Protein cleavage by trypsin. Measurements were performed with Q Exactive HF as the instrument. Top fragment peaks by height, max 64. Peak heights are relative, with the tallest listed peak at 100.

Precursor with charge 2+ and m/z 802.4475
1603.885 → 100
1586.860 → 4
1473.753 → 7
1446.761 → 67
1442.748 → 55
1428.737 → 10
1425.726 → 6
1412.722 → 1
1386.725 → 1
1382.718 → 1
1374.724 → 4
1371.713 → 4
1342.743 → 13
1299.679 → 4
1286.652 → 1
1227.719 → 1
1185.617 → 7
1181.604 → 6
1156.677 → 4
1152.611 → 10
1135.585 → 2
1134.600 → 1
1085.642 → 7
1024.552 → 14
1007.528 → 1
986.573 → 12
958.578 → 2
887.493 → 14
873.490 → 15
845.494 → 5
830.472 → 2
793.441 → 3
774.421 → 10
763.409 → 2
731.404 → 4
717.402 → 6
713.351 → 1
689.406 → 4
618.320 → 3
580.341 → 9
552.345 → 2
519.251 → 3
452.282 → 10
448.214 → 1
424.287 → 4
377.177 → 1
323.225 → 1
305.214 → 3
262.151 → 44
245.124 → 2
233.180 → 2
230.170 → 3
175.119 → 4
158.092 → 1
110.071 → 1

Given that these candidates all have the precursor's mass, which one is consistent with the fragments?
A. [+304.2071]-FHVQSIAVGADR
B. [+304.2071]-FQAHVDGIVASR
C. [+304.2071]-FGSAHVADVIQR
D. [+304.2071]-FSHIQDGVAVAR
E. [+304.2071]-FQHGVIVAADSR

E, i.e. [+304.2071]-FQHGVIVAADSR.

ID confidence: 99%
Peak annotations: precursor at 1603.885; y2 at 262.151; b5 at 873.490; y9 at 887.493; y10 at 1024.552; b10 at 1342.743; b6 at 986.573; b1 at 452.282; y11 at 1152.611; b4 at 774.421; b2 at 580.341; b7 at 1085.642; b3 at 717.402; a5 at 845.494; y7 at 731.404; y1 at 175.119; b8 at 1156.677; a1 at 424.287; a3 at 689.406; cleaved tag at 305.214; y6 at 618.320; y5 at 519.251; precursor-H2O^2 at 793.441; y11-NH3 at 1135.585; y8 at 830.472; a6 at 958.578; a2 at 552.345; y2-NH3 at 245.124; imm. H at 110.071; y1-NH3 at 158.092; y3 at 377.177; b9 at 1227.719; y11-H2O at 1134.600; y4 at 448.214; y10-NH3 at 1007.528